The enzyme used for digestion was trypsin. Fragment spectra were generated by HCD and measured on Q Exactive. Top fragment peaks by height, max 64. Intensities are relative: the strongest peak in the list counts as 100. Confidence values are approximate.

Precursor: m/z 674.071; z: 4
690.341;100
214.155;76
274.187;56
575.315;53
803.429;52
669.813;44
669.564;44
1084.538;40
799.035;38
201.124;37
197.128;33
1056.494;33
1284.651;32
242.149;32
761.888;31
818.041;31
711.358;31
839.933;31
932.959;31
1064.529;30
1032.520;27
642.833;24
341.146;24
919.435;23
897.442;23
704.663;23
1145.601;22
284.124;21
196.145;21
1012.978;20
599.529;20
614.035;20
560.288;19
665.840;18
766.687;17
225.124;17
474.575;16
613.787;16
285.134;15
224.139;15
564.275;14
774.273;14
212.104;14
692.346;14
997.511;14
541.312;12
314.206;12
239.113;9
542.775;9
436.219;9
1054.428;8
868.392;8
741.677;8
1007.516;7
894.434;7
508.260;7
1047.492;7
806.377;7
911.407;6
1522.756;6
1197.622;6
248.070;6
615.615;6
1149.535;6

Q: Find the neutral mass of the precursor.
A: 2692.255 Da; that is (m/z − 1.00728) times 4.

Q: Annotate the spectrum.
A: 690.341: y6, 214.155: a2, 274.187: y2, 575.315: y5, 803.429: y7, 669.813: p-NH3(4+), 669.564: p-H2O(4+), 1084.538: y10, 799.035: y23(3+), 201.124: int(VT), 1056.494: y20(2+), 1284.651: y12, 242.149: b2, 761.888: y14(2+), 818.041: y24(3+), 711.358: y13(2+), 839.933: y16(2+), 932.959: y18(2+), 642.833: y12(2+), 341.146: int(GPGE), 897.442: y17(2+), 704.663: y20(3+), 284.124: int(PGE), 1012.978: y19(2+), 599.529: y23(4+), 614.035: y24(4+) 13C, 560.288: y16(3+), 766.687: y22(3+), 225.124: b2-NH3, 474.575: y13(3+), 613.787: y24(4+), 224.139: b2-H2O, 564.275: b6-H2O, 212.104: int(GPG), 997.511: y9, 239.113: int(TH), 542.775: y10(2+), 436.219: b5-NH3, 1054.428: b11-H2O, 868.392: b18-H2O(2+), 508.260: y14(3+), 1047.492: y20-H2O(2+), 1522.756: y14, 1197.622: y11, 248.070: int(SC(cam)), 1149.535: y22(2+)

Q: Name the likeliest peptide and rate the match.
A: QIGPGESC(cam)ADGVTHSISGHIDATEVR
How sure: very high, 99%